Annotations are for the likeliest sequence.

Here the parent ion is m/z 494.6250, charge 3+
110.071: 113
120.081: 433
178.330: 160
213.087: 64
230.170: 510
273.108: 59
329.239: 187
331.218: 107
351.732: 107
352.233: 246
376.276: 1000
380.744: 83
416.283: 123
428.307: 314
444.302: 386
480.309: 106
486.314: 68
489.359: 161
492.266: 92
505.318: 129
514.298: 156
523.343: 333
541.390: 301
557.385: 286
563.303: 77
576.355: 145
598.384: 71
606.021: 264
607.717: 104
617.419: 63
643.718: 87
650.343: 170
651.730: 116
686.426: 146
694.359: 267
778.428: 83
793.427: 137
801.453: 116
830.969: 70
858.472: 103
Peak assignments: 376.276: y1 +K[TMT6plex], 523.343: y2 +F, 331.218: b1 +[TMT6plex]-T, 444.302: b2 +L, 557.385: b3 +L, 686.426: b4 +E, 801.453: b5 +D, 858.472: b6 +G, 778.428: y5-H2O, 120.081: immonium F, 230.170: cleaved tag
Top candidate: [TMT6plex]-TLLEDGTFK[TMT6plex] - confident, 99%
PTMs: a TMT 6/10/11-plex tag on the N-terminus and a TMT 6/10/11-plex tag on K9
Formula: C62[13C]8H114N12[15N]2O20
Theoretical neutral mass: 1480.8543 Da
Precursor error: -0.8 ppm
Organism: Homo sapiens
Order not shown by the fragments: none

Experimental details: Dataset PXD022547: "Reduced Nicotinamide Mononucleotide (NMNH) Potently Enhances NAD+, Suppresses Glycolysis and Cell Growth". Sampled organism(s): Homo sapiens. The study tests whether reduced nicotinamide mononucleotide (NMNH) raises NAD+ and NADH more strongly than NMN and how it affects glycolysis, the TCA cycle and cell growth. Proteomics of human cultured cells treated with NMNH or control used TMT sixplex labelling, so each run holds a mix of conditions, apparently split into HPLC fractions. The sample: material: cultured cells. enzyme=trypsin. The measurements used Orbitrap Fusion Lumos as the mass spectrometer and HCD for fragmentation.